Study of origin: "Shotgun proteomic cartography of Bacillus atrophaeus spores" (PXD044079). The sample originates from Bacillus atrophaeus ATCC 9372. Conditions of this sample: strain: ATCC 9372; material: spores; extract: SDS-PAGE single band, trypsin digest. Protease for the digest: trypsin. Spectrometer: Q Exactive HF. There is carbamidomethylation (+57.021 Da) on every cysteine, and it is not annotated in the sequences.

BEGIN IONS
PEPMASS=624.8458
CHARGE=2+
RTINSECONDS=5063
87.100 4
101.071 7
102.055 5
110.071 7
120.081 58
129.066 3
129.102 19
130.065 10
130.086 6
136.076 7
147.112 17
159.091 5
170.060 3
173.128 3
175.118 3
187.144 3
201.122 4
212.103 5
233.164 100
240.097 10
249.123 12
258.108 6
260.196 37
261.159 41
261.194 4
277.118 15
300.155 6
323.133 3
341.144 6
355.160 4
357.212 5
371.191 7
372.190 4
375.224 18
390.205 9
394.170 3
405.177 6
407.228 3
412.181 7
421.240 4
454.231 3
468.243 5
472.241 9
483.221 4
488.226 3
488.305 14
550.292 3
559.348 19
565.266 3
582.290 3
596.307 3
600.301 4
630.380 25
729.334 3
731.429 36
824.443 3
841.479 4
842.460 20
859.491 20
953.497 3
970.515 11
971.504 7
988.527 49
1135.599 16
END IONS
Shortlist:
- IFEQTAALDIK | 99%
PTMs: none | Molecular formula: C57H93N13O18 | Precursor mass error: +0.7 ppm
Annotation: 101.07 -> imm(Q) | 102.06 -> imm(E) | 120.08 -> imm(F) | 129.10 -> y1-H2O | 130.09 -> y1-NH3 | 147.11 -> y1 | 233.16 -> a2 | 240.10 -> int EQ-H2O | 249.12 -> int FE-CO | 258.11 -> int EQ | 260.20 -> y2 | 261.16 -> b2 | 277.12 -> int FE | 300.16 -> int ALD | 357.21 -> y3-H2O | 371.19 -> int AALD | 372.19 -> b3-H2O | 375.22 -> y3 | 390.21 -> b3 | 405.18 -> int FEQ | 421.24 -> y8-H2O^2 | 488.31 -> y4 | 559.35 -> y5 | 630.38 -> y6 | 731.43 -> y7 | 841.48 -> y8-H2O | 842.46 -> y8-NH3 | 859.49 -> y8 | 970.52 -> y9-H2O | 971.50 -> y9-NH3 | 988.53 -> y9 | 1135.60 -> y10